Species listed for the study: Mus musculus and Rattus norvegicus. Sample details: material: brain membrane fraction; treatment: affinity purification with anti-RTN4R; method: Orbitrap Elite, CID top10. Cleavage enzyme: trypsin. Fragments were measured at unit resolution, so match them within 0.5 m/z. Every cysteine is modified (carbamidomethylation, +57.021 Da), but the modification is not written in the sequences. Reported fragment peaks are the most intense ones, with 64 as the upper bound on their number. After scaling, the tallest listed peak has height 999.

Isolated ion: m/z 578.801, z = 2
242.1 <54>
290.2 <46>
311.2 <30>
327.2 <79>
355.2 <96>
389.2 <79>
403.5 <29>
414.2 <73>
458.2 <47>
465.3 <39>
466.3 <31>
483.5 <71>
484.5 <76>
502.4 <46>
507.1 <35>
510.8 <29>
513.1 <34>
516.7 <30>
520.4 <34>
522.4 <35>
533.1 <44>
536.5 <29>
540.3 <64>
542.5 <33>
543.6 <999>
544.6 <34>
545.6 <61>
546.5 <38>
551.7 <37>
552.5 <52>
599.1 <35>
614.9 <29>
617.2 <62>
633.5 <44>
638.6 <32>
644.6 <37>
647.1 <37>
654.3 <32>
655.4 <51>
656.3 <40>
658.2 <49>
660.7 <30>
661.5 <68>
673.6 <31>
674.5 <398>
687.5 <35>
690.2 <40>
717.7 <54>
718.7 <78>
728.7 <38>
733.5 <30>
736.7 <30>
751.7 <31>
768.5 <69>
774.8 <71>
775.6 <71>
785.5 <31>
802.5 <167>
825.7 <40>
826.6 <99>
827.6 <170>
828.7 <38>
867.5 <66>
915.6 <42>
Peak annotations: 290.2 y2, 389.2 y3, 502.4 y4, 674.5 y6, 802.5 y7, 915.6 y8, 242.1 b2, 355.2 b3, 540.3 b5, 655.4 b6, 768.5 b7, 867.5 b8, 465.3 b4-H2O, 522.4 b5-H2O
Peptide candidates:
  (fo)-VNLQGDIVDR - 85%
PTMs: formylation on the N-terminus | Formula: C48H81N15O18 | Matched intensity: 27% | Backbone bonds with an ion: 7 of 9 | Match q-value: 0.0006 | Neutral mass: 1155.587 Da